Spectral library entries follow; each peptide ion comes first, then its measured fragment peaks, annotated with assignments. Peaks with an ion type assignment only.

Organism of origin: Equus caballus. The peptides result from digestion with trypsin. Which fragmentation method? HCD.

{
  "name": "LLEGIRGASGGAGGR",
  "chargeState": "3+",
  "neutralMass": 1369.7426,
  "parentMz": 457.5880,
  "Mz": [157.1079, 158.0927, 175.1191, 199.1807, 215.1145, 227.1760, 272.1346, 289.1614, 414.7076, 423.2210, 474.2416, 508.2737, 561.2742, 563.7896, 564.2831, 572.7949, 629.3372, 632.3099, 689.3325, 828.4150],
  "intensity": [45, 294, 1000, 414, 52, 65, 74, 43, 55, 42, 84, 430, 129, 135, 70, 745, 317, 67, 278, 152],
  "ann": ["y1-H2O", "y1-NH3", "y1", "a2", "y2-NH3", "b2", "y3-NH3", "y3", "y10-NH3^2", "y10^2", "y6", "y12^2", "y7", "y13-H2O^2", "y13-NH3^2", "y13^2", "y14^2", "y8", "y9", "y10-NH3"]
}
Confidence in the match: 0.99

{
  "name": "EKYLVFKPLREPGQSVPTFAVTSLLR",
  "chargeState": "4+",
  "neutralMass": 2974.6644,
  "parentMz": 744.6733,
  "Mz": [143.1177, 155.0814, 158.0920, 171.1126, 173.1283, 175.1188, 181.0969, 183.1491, 191.1172, 199.1076, 201.1234, 211.1436, 219.1125, 240.1339, 249.1599, 258.1445, 271.1757, 276.1705, 277.1540, 283.1407, 284.1616, 288.2026, 328.1649, 346.1759, 376.2238, 401.2865, 403.1972, 417.2127, 421.2083, 488.3215, 516.2817, 534.2925, 552.8244, 589.3664, 615.3489, 633.3632, 688.4354, 759.4731, 762.4172, 778.4213, 779.4415, 834.4699, 843.4732, 877.9847, 886.9882, 906.5407, 927.5196, 936.5226, 1007.5887, 1026.5674, 1034.5830, 1035.5776, 1086.6324, 1104.6407, 1144.6182],
  "intensity": [110, 51, 63, 233, 110, 314, 171, 114, 57, 182, 125, 54, 57, 301, 72, 143, 72, 88, 138, 51, 43, 67, 104, 65, 67, 96, 96, 91, 165, 331, 115, 103, 68, 1000, 92, 109, 568, 538, 73, 63, 214, 56, 69, 191, 167, 399, 129, 279, 234, 145, 65, 131, 92, 594, 91],
  "ann": ["internal-AV-CO", "internal-PG", "y1-NH3", "internal-AV", "internal-VT-CO", "y1", "internal-PT-H2O", "internal-PL-CO", "internal-FA-CO", "internal-PT", "internal-VT", "internal-PL", "internal-FA", "b2-H2O", "internal-YL-CO", "b2", "y2-NH3", "internal-FK", "internal-YL", "internal-PGQ", "internal-SVP", "y2", "internal-PTF-H2O", "internal-PTF", "internal-YLV", "y3", "b3-H2O", "internal-PTFA", "b3", "y4", "b4-H2O", "b4", "y10^2", "y5", "b5-H2O", "b5", "y6", "y7", "b6-H2O", "y15-NH3^2", "b13^2", "b14-H2O^2", "b14^2", "b15-H2O^2", "b15^2", "y8", "b16-H2O^2", "b16^2", "y9", "b18-H2O^2", "y19^2", "b18^2", "y10-H2O", "y10", "b20^2"]
}
Confidence in the match: 0.99